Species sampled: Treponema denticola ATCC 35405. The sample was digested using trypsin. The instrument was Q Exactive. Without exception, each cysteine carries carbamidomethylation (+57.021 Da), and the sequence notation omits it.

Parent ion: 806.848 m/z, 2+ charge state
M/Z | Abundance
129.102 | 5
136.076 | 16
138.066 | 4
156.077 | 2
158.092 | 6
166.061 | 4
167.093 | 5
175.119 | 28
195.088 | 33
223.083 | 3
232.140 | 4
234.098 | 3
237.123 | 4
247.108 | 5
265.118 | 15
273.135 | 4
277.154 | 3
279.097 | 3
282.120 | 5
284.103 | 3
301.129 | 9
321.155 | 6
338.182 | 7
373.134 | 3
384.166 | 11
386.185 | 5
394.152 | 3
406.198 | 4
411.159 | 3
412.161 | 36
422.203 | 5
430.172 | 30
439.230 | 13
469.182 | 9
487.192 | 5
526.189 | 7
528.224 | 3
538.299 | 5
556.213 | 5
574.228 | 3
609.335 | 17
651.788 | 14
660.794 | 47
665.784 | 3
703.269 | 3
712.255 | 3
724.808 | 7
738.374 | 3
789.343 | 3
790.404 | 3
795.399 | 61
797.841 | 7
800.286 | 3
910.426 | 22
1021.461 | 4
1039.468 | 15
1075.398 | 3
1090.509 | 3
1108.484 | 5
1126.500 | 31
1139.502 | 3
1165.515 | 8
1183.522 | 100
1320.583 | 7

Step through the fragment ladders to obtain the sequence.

The 2+ precursor ion, m/z 806.848, has neutral mass 1611.681 Da.

Reading the y ions from the C-terminus, with water plus a proton (19.018) as the start:
y1 175.119: +156.101 = R
y2 338.182: +163.063 = Y
y3 439.230: +101.048 = T
y4 538.299: +99.069 = V
y5 609.335: +71.036 = A
y6 738.374: +129.039 = E
y7 795.399: +57.025 = G
y8 910.426: +115.027 = D
y9 1039.468: +129.042 = E
y10 1126.500: +87.032 = S
y11 1183.522: +57.022 = G
y12 1320.583: +137.061 = H
Gap from the last y ion to MH+: 292.11 = a gap, perhaps E + Y

In the b series, reading runs from the N-terminus and begins at a proton (1.007):
b 430.172: +429.165 = a stretch that the mass alone does not identify
b 487.192: +57.020 = G
b 574.228: +87.036 = S
b 703.269: +129.041 = E
b 1075.398: +372.129 = a stretch that the mass alone does not identify

Reading, N- to C-terminus: [292.11 Da]HGSEDGEAVTYR (unresolved stretches are given as masses).

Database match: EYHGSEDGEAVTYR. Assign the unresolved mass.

The gap of 292.11 is EY, calculated 292.106.
Total: 1611.680 Da calculated, 1611.681 Da from the precursor.

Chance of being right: 0.99
Fragment ions: 175.119 -> y1 | 338.182 -> y2 | 439.230 -> y3 | 538.299 -> y4 | 609.335 -> y5 | 738.374 -> y6 | 795.399 -> y7 | 910.426 -> y8 | 1039.468 -> y9 | 1126.500 -> y10 | 1183.522 -> y11 | 1320.583 -> y12 | 660.794 -> y12++ | 430.172 -> b3 | 487.192 -> b4 | 574.228 -> b5 | 703.269 -> b6 | 1075.398 -> b10 | 158.092 -> y1-NH3 | 321.155 -> y2-NH3 | 422.203 -> y3-NH3 | 1021.461 -> y9-H2O | 1108.484 -> y10-H2O | 1165.515 -> y11-H2O | 651.788 -> y12-H2O++ | 412.161 -> b3-H2O | 469.182 -> b4-H2O | 556.213 -> b5-H2O | 800.286 -> b7-H2O | 265.118 -> a2 | 797.841 -> parent-H2O++ | 167.093 -> internal-HG-CO | 195.088 -> internal-HG | 273.135 -> internal-YH-CO | 282.120 -> internal-HGS | 301.129 -> internal-YH | 373.134 -> internal-DGEA | 411.159 -> internal-HGSE | 136.076 -> imm Y